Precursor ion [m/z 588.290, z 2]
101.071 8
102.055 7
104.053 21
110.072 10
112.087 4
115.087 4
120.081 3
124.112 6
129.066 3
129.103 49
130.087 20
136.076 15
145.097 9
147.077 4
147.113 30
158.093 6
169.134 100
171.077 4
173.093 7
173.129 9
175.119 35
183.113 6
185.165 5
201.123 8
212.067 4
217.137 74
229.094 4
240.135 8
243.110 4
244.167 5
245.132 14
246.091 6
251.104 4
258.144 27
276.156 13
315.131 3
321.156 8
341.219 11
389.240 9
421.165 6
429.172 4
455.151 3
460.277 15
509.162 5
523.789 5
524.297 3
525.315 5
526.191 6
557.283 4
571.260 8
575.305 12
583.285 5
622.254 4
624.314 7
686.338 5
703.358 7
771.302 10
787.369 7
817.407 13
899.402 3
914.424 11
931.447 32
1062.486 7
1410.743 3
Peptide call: IMNNQDAIEK
Chance of being right: 0.99
Modified residues: none; Theoretical neutral mass: 1174.5652 Da; Matched intensity: 52%; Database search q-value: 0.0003; Organism: Homo sapiens; Precursor neutral mass: 1174.565 Da; Stretches of unproven order: none
Matched peaks: Q immonium (101.07), E immonium (102.06), M immonium (104.05), y1-H2O (129.10), y1-NH3 (130.09), y1 (147.11), a2 (217.14), internal NN (229.09), internal NQ (243.11), b2 (245.13), internal MN (246.09), y2-H2O (258.14), y2 (276.16), internal QDA (315.13), y3 (389.24), internal NQDA (429.17), y4 (460.28), y5 (575.31), y6-NH3 (686.34), y6 (703.36), y7 (817.41), y8-NH3 (914.42), y8 (931.45), y9 (1062.49)

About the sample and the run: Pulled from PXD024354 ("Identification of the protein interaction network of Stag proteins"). Derived from Homo sapiens. The study maps chromatin-bound STAG1 (SA1) interaction partners in HCT116 cells with and without acute auxin-induced RAD21 (cohesin) degradation. SA1 immunoprecipitations from untreated, auxin-treated, control siRNA and SA1 siRNA cells, plus IgG mock pulldowns, were compared by label-free quantification in three biological replicates. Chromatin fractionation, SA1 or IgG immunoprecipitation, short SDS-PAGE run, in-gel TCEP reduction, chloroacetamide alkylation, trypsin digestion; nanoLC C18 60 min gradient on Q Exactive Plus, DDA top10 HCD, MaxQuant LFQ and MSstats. Conditions of this sample: strain: HCT116 RAD21-mAID-mClover OsTIR1; material: chromatin-bound protein immunoprecipitate. The protease here was trypsin. The peak lists were processed by MaxQuant, which moves fragments of known charge to their 1+ m/z.